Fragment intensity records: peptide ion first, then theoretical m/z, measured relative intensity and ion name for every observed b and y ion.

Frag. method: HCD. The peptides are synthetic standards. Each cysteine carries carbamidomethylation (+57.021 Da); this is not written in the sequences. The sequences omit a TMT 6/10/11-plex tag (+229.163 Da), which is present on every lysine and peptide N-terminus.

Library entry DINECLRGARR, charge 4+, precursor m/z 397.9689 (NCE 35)
345.197 [999] <b1>
175.119 [420] <y1>
458.281 [410] <b2>
296.836 [200] <y7+++>
509.272 [160] <y8++>
444.751 [140] <y7++>
566.294 [140] <y9++>
572.324 [140] <b3>
459.279 [100] <y4>
230.143 [70] <y4++>
364.736 [60] <y6++>
701.367 [60] <b4>
339.851 [50] <y8+++>
415.560 [50] <y10+++>
472.252 [50] <b10+++>
377.865 [40] <y9+++>
622.836 [40] <y10++>
243.493 [30] <y6+++>
308.194 [20] <y5++>

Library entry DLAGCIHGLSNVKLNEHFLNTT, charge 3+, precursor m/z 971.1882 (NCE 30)
527.271 [999] <b8++>
746.370 [925] <b5>
859.455 [814] <b6>
345.197 [555] <b1>
498.760 [555] <b7++>
912.514 [555] <b13++>
1027.055 [555] <y16++>
1090.599 [555] <b16++>
583.813 [407] <b9++>
458.281 [296] <b2>
996.513 [296] <b7>
1026.077 [296] <b15++>
529.318 [259] <b3>
732.367 [259] <y6>
733.885 [259] <b12++>
969.056 [222] <b14++>
586.340 [185] <b4>
1159.128 [185] <b17++>

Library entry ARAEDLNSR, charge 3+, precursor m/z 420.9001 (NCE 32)
386.711 [999] <b5++>
489.278 [749] <y4>
175.119 [609] <y1>
500.275 [380] <b7++>
604.305 [350] <y5>
543.791 [280] <b8++>
376.194 [270] <y3>
229.158 [210] <b2++>
443.253 [210] <b6++>
329.198 [200] <b4++>
804.385 [160] <y7>
733.348 [150] <y6>
262.151 [110] <y2>
772.415 [60] <b5>

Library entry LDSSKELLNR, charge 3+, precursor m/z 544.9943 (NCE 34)
588.351 [999] <y8++>
559.827 [909] <b6++>
175.119 [819] <y1>
458.281 [629] <b2>
616.369 [519] <b7++>
729.932 [500] <b9++>
672.911 [320] <b8++>
495.305 [280] <b5++>
515.330 [210] <y4>
645.864 [190] <y9++>
343.254 [170] <b1>
289.162 [70] <y2>
501.319 [40] <y6++>
402.246 [30] <y3>
644.373 [30] <y5>

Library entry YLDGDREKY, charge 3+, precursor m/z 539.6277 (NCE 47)
393.234 [999] <b1>
621.345 [799] <b3>
506.318 [490] <b2>
539.339 [430] <y2>
668.382 [340] <y3>
793.393 [310] <b5>
498.769 [290] <y6++>
678.366 [280] <b4>
412.745 [180] <y4++>
475.251 [90] <b6++>
612.825 [70] <y8++>
182.081 [60] <y1>
1078.537 [20] <b7>
1111.558 [20] <y7>
470.258 [10] <y5++>

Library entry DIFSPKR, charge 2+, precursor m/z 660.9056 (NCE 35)
488.811 [999] <y6++>
345.197 [490] <b1>
175.119 [290] <y1>
976.614 [200] <y6>
458.281 [190] <b2>
629.430 [150] <y3>
605.350 [140] <b3>
692.382 [140] <b4>
573.850 [120] <b6++>
863.530 [120] <y5>
716.462 [100] <y4>
432.269 [40] <y5++>
358.734 [30] <y4++>